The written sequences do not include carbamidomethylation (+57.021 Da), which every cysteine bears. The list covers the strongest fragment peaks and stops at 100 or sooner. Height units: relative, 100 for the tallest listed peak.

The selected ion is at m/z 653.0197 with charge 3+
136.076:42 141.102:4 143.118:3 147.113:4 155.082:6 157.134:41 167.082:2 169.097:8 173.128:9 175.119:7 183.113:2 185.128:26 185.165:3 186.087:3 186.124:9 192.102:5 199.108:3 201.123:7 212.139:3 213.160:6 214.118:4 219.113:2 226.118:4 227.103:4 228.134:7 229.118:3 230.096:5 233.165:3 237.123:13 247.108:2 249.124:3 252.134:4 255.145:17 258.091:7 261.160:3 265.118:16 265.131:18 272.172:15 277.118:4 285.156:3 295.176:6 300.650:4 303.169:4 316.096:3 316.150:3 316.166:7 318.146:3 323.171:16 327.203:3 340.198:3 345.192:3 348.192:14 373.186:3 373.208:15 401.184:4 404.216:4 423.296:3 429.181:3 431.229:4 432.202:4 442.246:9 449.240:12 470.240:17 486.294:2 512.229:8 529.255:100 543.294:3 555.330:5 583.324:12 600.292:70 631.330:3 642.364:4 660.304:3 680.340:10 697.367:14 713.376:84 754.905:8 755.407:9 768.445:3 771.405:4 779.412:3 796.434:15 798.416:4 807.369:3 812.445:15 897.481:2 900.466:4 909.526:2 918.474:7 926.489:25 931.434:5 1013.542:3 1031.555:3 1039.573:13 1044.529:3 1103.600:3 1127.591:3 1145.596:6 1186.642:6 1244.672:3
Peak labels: imm(Y) 136.076, internal PA-CO 141.102, internal PG 155.082, a2 157.134, internal PA 169.097, y1 175.119, b2 185.128, internal VL-CO 185.165, internal NV-CO 186.124, internal TP 199.108, internal VL 213.160, internal NV 214.118, internal AF 219.113, internal GPA 226.118, internal LN 228.134, internal PC-CO 230.096, internal FL-CO 233.165, internal YT-CO 237.123, internal YT-H2O 247.108, internal PGP 252.134, y2-NH3 255.145, internal PC 258.091, internal FL 261.160, internal YT 265.118, y4^2 265.131, y2 272.172, y5^2 300.650, internal PAF 316.166, internal PGPA 323.171, internal LNV 327.203, b3 348.192, internal GPAF 373.186, b4-H2O 431.229, y3 432.202, b4 449.240, internal PGPAF 470.240, y4-NH3 512.229, y4 529.255, internal PAFLN 543.294, internal PGPAFL 583.324, y5 600.292, internal PAFLNV 642.364, y6 713.376, y14^2 754.905, y14^2 iso1 755.407, b8 771.405, y7 812.445, b9-H2O 900.466, b9 918.474, y8 926.489, b10-H2O 1013.542, b10 1031.555, y9 1039.573, b11-H2O 1127.591, b11 1145.596, y10 1186.642, b12 1244.672
Leading candidate: AIYTPGPAFLNVLAPCPR [99%]
PTMs: only the fixed ones; Calculated mass: 1956.0291 Da; Precursor mass error: +4.2 ppm; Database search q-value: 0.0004
Probably mixed in: EM(ox)GIVNFFEVGQM(ox)GVEHALLPEK/4 at m/z 652.33, with y1 147.113, y3 373.208, y4 486.294, b6 660.304, b7 807.369

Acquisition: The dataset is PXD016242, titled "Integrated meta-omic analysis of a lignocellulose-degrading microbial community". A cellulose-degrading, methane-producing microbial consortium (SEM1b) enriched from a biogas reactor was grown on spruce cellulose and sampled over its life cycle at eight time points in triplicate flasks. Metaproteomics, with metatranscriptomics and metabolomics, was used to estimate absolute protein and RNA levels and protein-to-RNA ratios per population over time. The sample: organism: SEM1b microbial consortium (Ruminiclostridium thermocellum, Coprothermobacter proteolyticus, Methanothermobacter thermautotrophicus and others); material: cells from culture; medium: spruce cellulose medium; time: 38 h. Peptides were produced with trypsin as the protease. Instrument: Q Exactive, HCD.